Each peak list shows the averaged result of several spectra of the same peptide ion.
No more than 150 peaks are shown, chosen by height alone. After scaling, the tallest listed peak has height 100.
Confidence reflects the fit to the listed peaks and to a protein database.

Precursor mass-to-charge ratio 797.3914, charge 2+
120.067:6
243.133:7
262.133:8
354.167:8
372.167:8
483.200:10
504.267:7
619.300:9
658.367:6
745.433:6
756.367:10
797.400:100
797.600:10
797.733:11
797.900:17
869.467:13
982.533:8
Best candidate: Q(pyro)ELEEILHDLESR
Conf.: 0.99
Mods: cyclisation to pyroglutamate on Q1; Elemental formula: C68H108N18O26; Calculated mass: 1592.7682 Da; Intensity explained: 78%; Taxon: Rattus norvegicus
Explained peaks: 797.400 [prec(2+)] | 797.900 [prec(2+) M+1] | 869.467 [y7] | 756.367 [y6] | 483.200 [b4] | 619.300 [y5] | 354.167 [b3] | 982.533 [y8] | 504.267 [y4] | 243.133 [int. EL]

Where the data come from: Sample source (organism): Rattus norvegicus. The experiment used CID for fragmentation.